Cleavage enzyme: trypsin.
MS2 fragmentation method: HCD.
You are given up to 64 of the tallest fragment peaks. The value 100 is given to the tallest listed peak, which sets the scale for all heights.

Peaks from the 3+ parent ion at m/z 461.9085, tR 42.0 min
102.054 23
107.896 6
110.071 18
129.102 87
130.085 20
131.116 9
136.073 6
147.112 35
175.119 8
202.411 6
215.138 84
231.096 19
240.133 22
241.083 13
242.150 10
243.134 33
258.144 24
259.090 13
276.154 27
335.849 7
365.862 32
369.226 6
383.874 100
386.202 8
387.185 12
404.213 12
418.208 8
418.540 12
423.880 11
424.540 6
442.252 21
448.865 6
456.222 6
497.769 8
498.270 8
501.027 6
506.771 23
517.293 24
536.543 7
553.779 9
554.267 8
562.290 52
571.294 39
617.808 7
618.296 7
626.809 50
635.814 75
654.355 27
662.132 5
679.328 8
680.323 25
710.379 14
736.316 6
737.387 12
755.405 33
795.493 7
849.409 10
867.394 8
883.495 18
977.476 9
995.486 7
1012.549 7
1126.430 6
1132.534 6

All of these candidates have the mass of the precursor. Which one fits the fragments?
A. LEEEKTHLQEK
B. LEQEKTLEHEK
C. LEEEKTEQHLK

A (LEEEKTHLQEK).

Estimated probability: 99%
Labelled peaks:
129.102 → y1-H2O
215.138 → a2
635.814 → y10²⁺
562.290 → y9-H2O²⁺
626.809 → y10-H2O²⁺
571.294 → y9²⁺
147.112 → y1
755.405 → y6
243.134 → b2
276.154 → y2
654.355 → y5
517.293 → y4
258.144 → y2-H2O
506.771 → y8²⁺
102.054 → imm E
442.252 → y7²⁺
130.085 → y1-NH3
231.096 → internal EE-CO
110.071 → imm H
883.495 → y7
259.090 → internal EE
241.083 → internal EE-H2O
737.387 → y6-H2O
404.213 → y3
387.185 → y3-NH3
242.150 → internal LQ
849.409 → b7-H2O
498.270 → y8-H2O²⁺ 13C
386.202 → y3-H2O
497.769 → y8-H2O²⁺